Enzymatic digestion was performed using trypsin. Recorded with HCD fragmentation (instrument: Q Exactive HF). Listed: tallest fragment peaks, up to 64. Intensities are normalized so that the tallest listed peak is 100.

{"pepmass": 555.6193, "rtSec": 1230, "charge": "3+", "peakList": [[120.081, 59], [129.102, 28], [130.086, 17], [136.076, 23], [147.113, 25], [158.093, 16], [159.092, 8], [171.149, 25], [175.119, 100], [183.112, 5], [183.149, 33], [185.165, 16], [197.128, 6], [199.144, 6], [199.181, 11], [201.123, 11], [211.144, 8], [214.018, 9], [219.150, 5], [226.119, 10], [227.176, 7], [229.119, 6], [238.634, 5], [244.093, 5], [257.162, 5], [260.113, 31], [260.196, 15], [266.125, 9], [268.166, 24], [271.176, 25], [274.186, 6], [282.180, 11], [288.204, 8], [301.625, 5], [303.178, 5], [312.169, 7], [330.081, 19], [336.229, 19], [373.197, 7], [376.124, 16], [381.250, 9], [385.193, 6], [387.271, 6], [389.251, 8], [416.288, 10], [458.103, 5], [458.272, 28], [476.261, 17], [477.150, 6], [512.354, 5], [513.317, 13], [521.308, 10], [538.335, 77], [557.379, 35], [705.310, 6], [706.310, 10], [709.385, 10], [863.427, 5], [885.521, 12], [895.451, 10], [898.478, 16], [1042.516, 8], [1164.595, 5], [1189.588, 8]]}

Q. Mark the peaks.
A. [(147.113, "y1"), (260.196, "y2"), (416.288, "y4"), (895.451, "y8"), (1042.516, "y9"), (1189.588, "y10"), (211.144, "b2"), (282.180, "b3"), (476.261, "b5"), (238.634, "b5^2"), (312.169, "b6^2"), (129.102, "y1-H2O"), (130.086, "y1-NH3"), (183.149, "a2"), (266.125, "int. AGH"), (120.081, "immonium F"), (136.076, "immonium Y")]

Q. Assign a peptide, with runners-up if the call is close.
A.
#1 PIAGHFFSNYDGVLK	high, 99%

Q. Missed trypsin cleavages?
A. Zero.

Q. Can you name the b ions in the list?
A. b2, b3, b5 and b6.

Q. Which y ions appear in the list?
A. y1, y2, y4, y8, y9 and y10.

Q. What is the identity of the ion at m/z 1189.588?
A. At m/z 1189.588 the ion is y10, which denotes the last 10 residues (FFSNYDGVLK), charge 1+.